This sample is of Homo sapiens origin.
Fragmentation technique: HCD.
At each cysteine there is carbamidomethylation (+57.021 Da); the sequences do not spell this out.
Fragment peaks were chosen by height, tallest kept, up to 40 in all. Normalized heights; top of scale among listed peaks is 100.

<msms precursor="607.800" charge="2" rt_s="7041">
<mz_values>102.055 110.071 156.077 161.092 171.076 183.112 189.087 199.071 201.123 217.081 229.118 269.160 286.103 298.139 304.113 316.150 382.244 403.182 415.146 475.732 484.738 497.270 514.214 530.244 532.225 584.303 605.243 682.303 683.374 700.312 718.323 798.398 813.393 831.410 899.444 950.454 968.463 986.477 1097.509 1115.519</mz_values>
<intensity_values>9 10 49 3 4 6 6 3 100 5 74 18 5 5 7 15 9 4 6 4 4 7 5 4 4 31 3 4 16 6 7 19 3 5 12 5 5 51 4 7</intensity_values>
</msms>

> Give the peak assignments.
y1+ +H (156.077); y2+ +L (269.160); y3+ +L (382.244); y4+ +D (497.270); y5+ +S (584.303); y6+ +V (683.374); y7+ +D (798.398); y8+ +T (899.444); y9+ +S (986.477); y10+ +E (1115.519); b2+ +VE (229.118); b3+ +S (316.150); b5+ +TD (532.225); b7+ +VS (718.323); y9-H2O+ (968.463); y9-H2O++ (484.738); y10-H2O+ (1097.509); b3-H2O+ (298.139); b5-H2O+ (514.214); b7-H2O+ (700.312); a2+ (201.123); internal ST-CO (161.092); internal ST-H2O (171.076); internal ST (189.087); internal ES-H2O (199.071); internal ES (217.081); internal STD-H2O (286.103); internal STD (304.113); internal STDV (403.182); immonium E (102.055); immonium H (110.071)

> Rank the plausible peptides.
VESTDVSDLLH [99%]

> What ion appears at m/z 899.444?
The identity of the m/z 899.444 peak is y8+: the last 8 residues (TDVSDLLH), charge 1+.